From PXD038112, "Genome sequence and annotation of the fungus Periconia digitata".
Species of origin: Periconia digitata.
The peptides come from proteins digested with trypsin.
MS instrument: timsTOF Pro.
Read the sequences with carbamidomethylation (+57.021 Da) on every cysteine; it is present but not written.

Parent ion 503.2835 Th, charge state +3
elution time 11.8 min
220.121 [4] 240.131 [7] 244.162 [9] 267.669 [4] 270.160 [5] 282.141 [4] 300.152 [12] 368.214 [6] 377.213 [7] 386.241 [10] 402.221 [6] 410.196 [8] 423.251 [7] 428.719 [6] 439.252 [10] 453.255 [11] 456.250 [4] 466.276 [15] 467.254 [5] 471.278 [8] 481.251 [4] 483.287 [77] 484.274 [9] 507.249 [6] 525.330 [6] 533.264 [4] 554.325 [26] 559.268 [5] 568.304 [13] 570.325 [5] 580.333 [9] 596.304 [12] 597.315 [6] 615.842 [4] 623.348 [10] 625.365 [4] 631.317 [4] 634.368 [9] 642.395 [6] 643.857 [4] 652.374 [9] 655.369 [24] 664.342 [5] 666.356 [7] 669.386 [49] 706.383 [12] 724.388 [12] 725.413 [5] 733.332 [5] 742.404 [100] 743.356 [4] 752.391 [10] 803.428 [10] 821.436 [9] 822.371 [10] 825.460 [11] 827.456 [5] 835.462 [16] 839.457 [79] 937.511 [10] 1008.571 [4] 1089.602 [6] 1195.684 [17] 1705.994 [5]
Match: GKPTTLAPSTAPAAPK
Match confidence: 90%
Mods: none
Molecular formula: C67H114N18O21
Monoisotopic mass: 1506.8406 Da
Intensity explained: 58%
Bond coverage: 9 of 15
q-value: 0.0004
Protein: PH domain-containing protein (PDIGIT_LOCUS1095, A0A9W4U303)
Protein positions: 226-241
Species: Periconia digitata
Observed mass: 1506.829 Da
Stretches of unproven order: K2-A7, P15-K16
Peak identities:
742.404  y8
839.457  y9
483.287  y5
669.386  b7
554.325  y6
655.369  y7
835.462  b9-H2O
300.152  internal PTT
724.388  y8-H2O
386.241  y4
580.333  b6-H2O
244.162  y2
484.274  y15^3
821.436  y9-H2O
240.131  internal APA
597.315  b13^2
467.254  b5-H2O
282.141  internal PTT-H2O